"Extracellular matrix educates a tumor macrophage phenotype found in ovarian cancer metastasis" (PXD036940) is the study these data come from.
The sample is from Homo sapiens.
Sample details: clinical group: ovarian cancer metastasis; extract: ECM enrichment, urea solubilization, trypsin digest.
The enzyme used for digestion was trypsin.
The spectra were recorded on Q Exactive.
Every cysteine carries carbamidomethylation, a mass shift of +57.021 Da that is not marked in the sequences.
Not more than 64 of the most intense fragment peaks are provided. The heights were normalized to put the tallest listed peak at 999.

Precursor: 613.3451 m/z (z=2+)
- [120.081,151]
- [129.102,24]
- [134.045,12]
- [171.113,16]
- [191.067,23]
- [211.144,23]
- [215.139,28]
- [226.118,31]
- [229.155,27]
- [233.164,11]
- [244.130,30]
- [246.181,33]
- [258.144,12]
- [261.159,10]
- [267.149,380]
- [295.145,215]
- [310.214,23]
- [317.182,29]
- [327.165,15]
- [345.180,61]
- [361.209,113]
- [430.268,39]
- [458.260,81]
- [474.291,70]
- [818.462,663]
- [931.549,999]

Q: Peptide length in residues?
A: Number of residues: 11.

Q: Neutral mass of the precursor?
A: The neutral mass is 1224.676 Da, from (m/z − 1.00728) × 2.

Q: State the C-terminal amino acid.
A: Valine (V).

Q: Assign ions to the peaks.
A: {"y2": 246.181, "y3": 361.209, "y4": 474.291, "y8": 818.462, "y9": 931.549, "b2": 295.145, "y2-17": 229.155, "a2": 267.149, "int(GL)": 171.113, "int(FL-28)": 233.164, "int(DK)": 244.130, "int(SGL)": 258.144, "int(FL)": 261.159, "int(LSSG)": 345.180, "immonium F": 120.081}

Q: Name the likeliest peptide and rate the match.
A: FFLSSGLIDKV (99%)

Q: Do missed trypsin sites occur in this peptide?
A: Missed cleavage count: 1; located after K10.

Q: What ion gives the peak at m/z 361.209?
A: m/z 361.209 corresponds to y3, i.e. the last 3 residues (DKV), charge 1+.